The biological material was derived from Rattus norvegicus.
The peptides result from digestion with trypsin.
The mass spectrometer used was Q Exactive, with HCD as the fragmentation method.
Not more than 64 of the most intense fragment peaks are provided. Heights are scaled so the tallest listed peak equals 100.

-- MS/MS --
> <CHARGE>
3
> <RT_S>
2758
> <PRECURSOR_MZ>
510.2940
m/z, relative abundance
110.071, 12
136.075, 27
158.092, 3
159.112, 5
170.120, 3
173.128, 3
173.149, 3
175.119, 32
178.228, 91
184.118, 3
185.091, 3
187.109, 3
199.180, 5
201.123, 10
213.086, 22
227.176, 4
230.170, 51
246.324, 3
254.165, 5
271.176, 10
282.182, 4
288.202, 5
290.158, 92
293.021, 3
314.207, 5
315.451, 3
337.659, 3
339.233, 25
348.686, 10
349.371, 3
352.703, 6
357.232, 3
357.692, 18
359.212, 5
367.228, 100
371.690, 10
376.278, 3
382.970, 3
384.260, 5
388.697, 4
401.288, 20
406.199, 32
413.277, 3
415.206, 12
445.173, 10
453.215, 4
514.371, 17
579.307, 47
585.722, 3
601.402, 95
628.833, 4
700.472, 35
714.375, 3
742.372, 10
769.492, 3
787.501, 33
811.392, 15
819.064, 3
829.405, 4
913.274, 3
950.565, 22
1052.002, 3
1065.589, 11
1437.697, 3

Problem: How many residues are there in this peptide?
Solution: A total of 11 residues.

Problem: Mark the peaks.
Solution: y1 +R = 175.12; y2 +L = 288.20; y3 +L = 401.29; y4 +L = 514.37; y5 +S = 601.40; y6 +V = 700.47; y7 +S = 787.50; y8 +Y = 950.57; y9 +D = 1065.59; b1 +[+229.1629]-H = 367.23; b1²⁺ = 184.12; b3 +PD = 579.31; b3²⁺ = 290.16; b4 +Y = 742.37; b4²⁺ = 371.69; b5 +S = 829.41; b5²⁺ = 415.21; y1-NH3 = 158.09; y2-NH3 = 271.18; y3-NH3 = 384.26; y7-H2O = 769.49; b5-H2O = 811.39; b5-H2O²⁺ = 406.20; a1 = 339.23; a4 = 714.38; internal SV-CO = 159.11; internal SL-CO = 173.13; internal PD-CO = 185.09; internal SV = 187.11; internal LL-CO = 199.18; internal SL = 201.12; internal PD = 213.09; internal LL = 227.18; internal SLL = 314.21; internal VSLL = 413.28; Imm-H = 110.07; Imm-Y = 136.08; cleaved tag = 230.17

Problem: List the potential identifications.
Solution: [+229.1629]-HPDYSVSLLLR [almost certain]

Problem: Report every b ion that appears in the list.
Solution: b1, b3, b4 and b5.